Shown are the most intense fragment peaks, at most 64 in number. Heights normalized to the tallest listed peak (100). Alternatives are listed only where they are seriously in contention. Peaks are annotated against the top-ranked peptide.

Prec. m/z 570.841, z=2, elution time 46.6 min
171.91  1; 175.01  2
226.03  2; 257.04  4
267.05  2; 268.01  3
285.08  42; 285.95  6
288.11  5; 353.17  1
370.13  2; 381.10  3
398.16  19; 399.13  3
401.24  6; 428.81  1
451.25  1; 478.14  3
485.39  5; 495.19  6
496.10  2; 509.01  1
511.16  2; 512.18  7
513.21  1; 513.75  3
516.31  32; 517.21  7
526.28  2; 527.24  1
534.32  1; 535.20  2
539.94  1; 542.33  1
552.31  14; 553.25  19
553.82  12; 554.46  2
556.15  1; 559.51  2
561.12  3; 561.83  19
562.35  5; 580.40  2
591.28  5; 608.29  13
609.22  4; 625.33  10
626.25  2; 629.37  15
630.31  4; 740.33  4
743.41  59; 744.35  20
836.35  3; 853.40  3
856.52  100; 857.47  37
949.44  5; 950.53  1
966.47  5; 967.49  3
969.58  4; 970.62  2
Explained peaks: 175.01 [y(1)], 257.04 [a(3)], 267.05 [b(3)-H2O], 268.01 [b(3)-NH3], 285.08 [b(3)], 288.11 [y(2)], 381.10 [b(4)-NH3], 398.16 [b(4)], 399.13 [b(4) isotope], 401.24 [y(3)], 485.39 [y(8)++], 495.19 [b(5)-NH3], 496.10 [b(5)-NH3 isotope], 512.18 [b(5)], 513.21 [b(5) isotope], 513.75 [y(9)++], 516.31 [y(4)], 517.21 [y(4) isotope], 561.83 [prec-H2O++], 608.29 [b(6)-NH3], 609.22 [b(6)-NH3 isotope], 625.33 [b(6)], 626.25 [b(6) isotope], 629.37 [y(5)], 630.31 [y(5) isotope], 740.33 [b(7)], 743.41 [y(6)], 744.35 [y(6) isotope], 836.35 [b(8)-NH3], 853.40 [b(8)], 856.52 [y(7)], 857.47 [y(7) isotope], 949.44 [b(9)-NH3], 950.53 [b(9)-NH3 isotope], 966.47 [b(9)], 967.49 [b(9) isotope], 969.58 [y(8)], 970.62 [y(8) isotope]
Best match: NGLLNIDLLR
Confidence: 0.99
Other possibilities: none
Mods: none | Elemental formula: C50H89N15O15 | Calculated monoisotopic mass: 1139.6663 Da | Backbone bonds with an ion: 9 of 9 | Residues whose order the peaks leave open: none

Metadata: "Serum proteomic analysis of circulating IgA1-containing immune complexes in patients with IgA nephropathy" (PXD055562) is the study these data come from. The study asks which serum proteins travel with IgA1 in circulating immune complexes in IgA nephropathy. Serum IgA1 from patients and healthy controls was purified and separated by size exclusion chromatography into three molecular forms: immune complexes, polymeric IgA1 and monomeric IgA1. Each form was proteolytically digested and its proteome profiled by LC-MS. Sample conditions: organism: Homo sapiens; material: blood serum; extract: polymeric IgA1 fraction. Enzyme used for proteolysis: trypsin. Spectrometer: LTQ Orbitrap Velos. Fragment tolerance: 0.5 m/z.